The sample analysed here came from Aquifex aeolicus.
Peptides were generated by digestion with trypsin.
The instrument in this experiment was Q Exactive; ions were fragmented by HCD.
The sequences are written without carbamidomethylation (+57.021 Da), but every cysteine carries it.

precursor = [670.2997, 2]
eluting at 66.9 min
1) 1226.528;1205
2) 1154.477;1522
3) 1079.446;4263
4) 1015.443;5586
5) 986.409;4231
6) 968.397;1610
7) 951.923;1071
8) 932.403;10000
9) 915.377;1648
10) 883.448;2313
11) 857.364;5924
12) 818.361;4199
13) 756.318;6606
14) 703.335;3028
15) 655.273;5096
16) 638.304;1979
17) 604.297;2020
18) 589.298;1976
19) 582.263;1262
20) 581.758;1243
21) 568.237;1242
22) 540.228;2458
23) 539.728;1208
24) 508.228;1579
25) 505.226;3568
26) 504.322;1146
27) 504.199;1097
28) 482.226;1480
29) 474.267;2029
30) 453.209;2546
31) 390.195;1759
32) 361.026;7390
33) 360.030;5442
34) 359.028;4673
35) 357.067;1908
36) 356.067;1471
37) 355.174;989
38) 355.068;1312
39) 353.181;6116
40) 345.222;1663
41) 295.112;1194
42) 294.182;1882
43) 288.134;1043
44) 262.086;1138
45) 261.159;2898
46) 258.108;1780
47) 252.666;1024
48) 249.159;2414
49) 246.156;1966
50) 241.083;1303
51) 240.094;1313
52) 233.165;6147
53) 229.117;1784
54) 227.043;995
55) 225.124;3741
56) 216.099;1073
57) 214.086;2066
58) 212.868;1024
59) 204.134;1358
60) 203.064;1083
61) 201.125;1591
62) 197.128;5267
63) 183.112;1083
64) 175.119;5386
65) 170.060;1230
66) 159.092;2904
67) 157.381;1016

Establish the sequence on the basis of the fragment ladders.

Since the precursor at m/z 670.2997 has charge 2+, its neutral mass is 1338.585 Da.

y-ion series, C-terminus onward, starting at 19.018 (water plus a proton):
y1 175.119: +156.101 = R
y2 246.156: +71.037 = A
y3 345.222: +99.066 = V
y4 474.267: +129.045 = E
y5 589.298: +115.031 = D
y6 703.335: +114.037 = N
y7 818.361: +115.026 = D
y8 932.403: +114.042 = N
y9 1079.446: +147.043 = M(+15.99)
y10 1226.528: +147.082 = F
Going from the last y ion to the whole peptide (MH+): 113.06 = L/I

Result: LFM(ox)NDNDEVAR, 1338.587 Da (calculated). Note that the steps do not separate L from I.

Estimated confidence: 99%
Identified fragments: 175.119 is y1, 246.156 is y2, 345.222 is y3, 474.267 is y4, 589.298 is y5, 703.335 is y6, 818.361 is y7, 932.403 is y8, 1079.446 is y9, 540.228 is y9++, 1226.528 is y10, 261.159 is b2, 915.377 is y8-NH3, 1015.443 is y9-CH4SO, 508.228 is y9-CH4SO++, 233.165 is a2, 638.304 is parent-CH4SO++